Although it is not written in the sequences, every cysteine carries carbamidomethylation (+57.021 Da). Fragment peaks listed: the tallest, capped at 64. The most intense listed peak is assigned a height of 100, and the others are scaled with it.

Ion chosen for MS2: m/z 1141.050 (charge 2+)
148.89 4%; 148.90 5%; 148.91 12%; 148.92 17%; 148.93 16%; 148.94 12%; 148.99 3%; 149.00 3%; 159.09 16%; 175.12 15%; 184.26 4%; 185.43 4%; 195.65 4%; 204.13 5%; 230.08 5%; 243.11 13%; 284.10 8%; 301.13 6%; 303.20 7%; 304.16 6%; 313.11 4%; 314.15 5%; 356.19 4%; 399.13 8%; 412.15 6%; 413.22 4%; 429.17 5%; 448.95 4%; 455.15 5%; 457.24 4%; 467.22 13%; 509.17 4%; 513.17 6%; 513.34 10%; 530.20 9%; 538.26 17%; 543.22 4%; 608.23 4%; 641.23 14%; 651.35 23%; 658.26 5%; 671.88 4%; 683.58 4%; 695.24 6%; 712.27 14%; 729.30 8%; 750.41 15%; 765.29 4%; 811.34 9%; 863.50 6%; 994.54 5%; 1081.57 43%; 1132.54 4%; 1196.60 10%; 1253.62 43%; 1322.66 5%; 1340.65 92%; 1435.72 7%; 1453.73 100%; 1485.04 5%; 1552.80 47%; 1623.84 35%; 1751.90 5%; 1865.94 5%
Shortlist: {"WNDNQAVLSGDSMLVLAYER": 0.99}
Modified residues: none | Calculated mass: 2280.0845 Da | Cleavages seen: 18 of 19 | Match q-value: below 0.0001 | Neutral mass: 2280.085 Da
Matched peaks:
| m/z | ion |
|---|---|
| 1453.73 | y(13) |
| 1340.65 | y(12) |
| 1552.80 | y(14) |
| 1253.62 | y(11) |
| 1081.57 | y(9) |
| 1623.84 | y(15) |
| 651.35 | y(5) |
| 538.26 | y(4) |
| 159.09 | immonium W |
| 750.41 | y(6) |
| 175.12 | y(1) |
| 641.23 | b(5)-NH3 |
| 712.27 | b(6)-NH3 |
| 243.11 | int NQ |
| 467.22 | y(3) |
| 1196.60 | y(10) |
| 811.34 | b(7)-NH3 |
| 530.20 | b(4) |
| 284.10 | b(2)-NH3 |
| 729.30 | b(6) |
| 399.13 | b(3)-NH3 |
| 1435.72 | y(13)-H2O |
| 863.50 | y(7) |
| 513.17 | b(4)-NH3 |
| 301.13 | b(2) |
| 304.16 | y(2) |
| 658.26 | b(5) |
| 314.15 | int NQA |
| 1865.94 | y(17) |
| 1751.90 | y(16) |
| 994.54 | y(8) |
| 429.17 | int DNQA |
| 230.08 | int ND |
| 1132.54 | parent-NH3^2 |
| 413.22 | int NQAV |

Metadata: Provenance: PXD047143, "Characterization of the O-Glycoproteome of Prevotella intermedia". The sample originates from Prevotella intermedia ATCC 25611 = DSM 20706. Sample details: strain: ATCC 25611. Digested with trypsin. Data acquired on Orbitrap Fusion Lumos.